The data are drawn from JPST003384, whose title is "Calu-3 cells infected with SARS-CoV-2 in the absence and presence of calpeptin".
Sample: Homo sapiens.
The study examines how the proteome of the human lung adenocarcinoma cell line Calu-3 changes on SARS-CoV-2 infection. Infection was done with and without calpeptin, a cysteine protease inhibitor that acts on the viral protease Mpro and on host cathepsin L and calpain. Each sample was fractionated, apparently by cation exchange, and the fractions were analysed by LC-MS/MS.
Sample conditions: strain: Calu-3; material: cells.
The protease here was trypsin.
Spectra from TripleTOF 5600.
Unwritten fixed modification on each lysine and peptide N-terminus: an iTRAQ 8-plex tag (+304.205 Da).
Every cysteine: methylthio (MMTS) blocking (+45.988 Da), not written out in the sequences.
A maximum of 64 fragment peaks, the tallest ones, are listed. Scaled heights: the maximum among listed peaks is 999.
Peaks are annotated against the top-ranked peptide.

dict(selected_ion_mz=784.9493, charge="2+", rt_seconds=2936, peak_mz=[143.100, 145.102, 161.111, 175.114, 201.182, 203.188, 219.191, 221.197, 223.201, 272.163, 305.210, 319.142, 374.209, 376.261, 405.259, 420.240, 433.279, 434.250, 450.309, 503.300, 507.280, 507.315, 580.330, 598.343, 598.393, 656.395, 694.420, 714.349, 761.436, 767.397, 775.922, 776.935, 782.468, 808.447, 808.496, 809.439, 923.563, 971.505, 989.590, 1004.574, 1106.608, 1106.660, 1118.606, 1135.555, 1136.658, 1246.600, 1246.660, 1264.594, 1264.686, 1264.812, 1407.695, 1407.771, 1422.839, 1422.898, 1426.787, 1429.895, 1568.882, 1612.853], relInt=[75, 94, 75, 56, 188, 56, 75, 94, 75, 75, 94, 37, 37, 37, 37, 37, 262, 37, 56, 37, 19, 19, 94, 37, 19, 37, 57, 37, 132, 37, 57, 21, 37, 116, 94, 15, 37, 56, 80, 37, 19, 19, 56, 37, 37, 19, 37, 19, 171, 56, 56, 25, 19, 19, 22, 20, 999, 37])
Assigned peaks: y2 = 598.393 | y3 = 761.436 | b1 = 433.279 | b2 = 580.330 | b4 = 808.447 | b5 = 971.505 | y6-H2O = 1118.606 | precursor = 1568.882 | tag ion = 305.210
Suggested sequence: QFLDYFK
Probability: 0.80
Other possibilities: nothing close
Neutral mass: 1567.884 Da